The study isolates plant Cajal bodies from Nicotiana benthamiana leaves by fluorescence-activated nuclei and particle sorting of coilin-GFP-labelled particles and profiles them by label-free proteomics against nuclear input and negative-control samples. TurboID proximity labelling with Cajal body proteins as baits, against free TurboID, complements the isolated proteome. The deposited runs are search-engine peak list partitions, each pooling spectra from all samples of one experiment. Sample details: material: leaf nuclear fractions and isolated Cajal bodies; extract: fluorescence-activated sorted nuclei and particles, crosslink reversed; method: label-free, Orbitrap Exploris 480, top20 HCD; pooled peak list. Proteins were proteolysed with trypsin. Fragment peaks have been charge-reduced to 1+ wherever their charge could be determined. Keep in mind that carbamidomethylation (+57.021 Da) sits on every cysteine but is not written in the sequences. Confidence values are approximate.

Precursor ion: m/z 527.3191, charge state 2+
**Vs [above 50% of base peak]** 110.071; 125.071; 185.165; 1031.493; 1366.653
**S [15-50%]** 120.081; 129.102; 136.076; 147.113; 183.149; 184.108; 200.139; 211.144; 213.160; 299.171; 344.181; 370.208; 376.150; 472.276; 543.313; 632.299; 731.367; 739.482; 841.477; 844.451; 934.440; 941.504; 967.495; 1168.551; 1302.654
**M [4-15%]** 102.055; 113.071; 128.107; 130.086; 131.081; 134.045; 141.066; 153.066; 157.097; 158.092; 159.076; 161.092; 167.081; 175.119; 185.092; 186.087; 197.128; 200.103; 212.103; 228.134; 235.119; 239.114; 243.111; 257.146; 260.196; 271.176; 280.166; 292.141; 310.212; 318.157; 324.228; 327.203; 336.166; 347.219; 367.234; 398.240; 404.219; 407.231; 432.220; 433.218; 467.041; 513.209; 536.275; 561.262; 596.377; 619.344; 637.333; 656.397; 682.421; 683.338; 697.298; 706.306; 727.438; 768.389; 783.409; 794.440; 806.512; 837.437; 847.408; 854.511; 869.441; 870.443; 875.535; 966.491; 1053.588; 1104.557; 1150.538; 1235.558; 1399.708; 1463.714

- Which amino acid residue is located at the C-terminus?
  Aspartate [D].

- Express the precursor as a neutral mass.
  Computed: 1052.624 Da. Method: (m/z − 1.00728) × 2.

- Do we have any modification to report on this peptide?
  No.

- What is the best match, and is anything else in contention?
  VINALAKPID (firm, 99%)

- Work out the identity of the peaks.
  y1 = 134.045, a2 = 185.165, b2 = 213.160, b3 = 327.203, y3 = 344.181, b7-NH3²⁺ = 347.219, b4 = 398.240, y4 = 472.276, y5 = 543.313, y6 = 656.397, y7 = 727.438, y8 = 841.477

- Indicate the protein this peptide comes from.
  ATP synthase subunit alpha, chloroplastic (atpA, Q3C1H4, Nicotiana sylvestris), residues 108 to 117; the same sequence is also encoded elsewhere (other genes: 1).

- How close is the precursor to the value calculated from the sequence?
  The theoretical value, m/z 527.3188, yields a relative error of +0.6 ppm.

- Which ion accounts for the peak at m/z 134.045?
  The ion y1 gives the peak at m/z 134.045; it corresponds to the last residue (D), charge 1+.